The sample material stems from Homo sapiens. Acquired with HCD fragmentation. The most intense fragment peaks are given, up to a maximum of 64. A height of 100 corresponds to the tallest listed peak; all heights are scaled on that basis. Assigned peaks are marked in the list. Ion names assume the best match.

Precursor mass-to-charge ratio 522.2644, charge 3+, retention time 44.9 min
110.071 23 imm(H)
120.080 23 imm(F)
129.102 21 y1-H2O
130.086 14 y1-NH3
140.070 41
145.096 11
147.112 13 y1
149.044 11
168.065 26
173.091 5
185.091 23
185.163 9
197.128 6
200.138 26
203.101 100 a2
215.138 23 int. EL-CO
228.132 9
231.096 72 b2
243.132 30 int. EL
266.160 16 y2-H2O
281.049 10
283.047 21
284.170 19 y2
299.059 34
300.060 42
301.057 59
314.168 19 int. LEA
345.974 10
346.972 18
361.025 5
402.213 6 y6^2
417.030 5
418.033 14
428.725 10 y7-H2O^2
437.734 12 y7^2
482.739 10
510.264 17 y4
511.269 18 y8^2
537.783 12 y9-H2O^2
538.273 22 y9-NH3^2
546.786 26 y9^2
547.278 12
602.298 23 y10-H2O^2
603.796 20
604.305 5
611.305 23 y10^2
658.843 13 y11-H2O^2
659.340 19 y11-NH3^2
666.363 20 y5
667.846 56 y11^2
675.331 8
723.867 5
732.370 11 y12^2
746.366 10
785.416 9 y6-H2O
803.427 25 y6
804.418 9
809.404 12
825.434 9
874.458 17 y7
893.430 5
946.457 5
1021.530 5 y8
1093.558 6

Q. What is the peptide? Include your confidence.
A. TELEAFAHRPEHK (prob. 99%)

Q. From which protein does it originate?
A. Caspase-1 (CASP1, P29466), residues 213 to 225.